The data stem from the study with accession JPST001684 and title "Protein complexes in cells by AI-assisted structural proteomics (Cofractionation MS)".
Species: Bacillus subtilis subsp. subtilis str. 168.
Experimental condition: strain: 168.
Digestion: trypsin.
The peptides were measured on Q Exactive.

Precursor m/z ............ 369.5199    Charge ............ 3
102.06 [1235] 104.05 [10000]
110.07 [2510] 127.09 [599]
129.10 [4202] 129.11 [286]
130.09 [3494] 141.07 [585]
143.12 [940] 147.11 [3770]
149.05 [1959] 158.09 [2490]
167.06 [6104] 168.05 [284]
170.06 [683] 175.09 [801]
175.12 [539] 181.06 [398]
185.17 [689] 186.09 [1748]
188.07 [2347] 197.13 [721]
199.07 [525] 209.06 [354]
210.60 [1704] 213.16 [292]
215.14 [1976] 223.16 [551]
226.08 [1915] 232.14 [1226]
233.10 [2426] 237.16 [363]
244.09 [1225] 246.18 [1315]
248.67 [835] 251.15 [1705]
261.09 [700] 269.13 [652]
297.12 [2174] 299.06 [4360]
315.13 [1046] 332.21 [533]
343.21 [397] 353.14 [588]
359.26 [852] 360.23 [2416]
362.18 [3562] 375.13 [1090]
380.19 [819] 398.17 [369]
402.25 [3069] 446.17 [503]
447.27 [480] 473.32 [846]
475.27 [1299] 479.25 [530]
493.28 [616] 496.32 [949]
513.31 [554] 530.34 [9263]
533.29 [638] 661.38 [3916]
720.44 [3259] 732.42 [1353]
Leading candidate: MENAMGLGRK (99%)
PTMs: none; Calculated monoisotopic mass: 1105.5372 Da; Error: +0.6 ppm; Matched intensity: 46%; Backbone bonds with an ion: 7 of 9; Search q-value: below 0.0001; Protein's organism: Bacillus subtilis; Neutral mass: 1105.538 Da; Residues the ladder does not order: M1-E2, G8-R9
Annotated peaks: 102.06 imm. E | 104.05 imm. M | 129.10 y1-H2O | 129.11 imm. R | 130.09 y1-NH3 | 147.11 y1 | 233.10 a2 | 237.16 y4++ | 261.09 b2 | 297.12 internal ENA-H2O | 315.13 internal ENA | 343.21 y3-NH3 | 360.23 y3 | 375.13 b3 | 446.17 b4 | 473.32 y4 | 479.25 y9-H2O++ | 513.31 y5-NH3 | 530.34 y5 | 661.38 y6 | 732.42 y7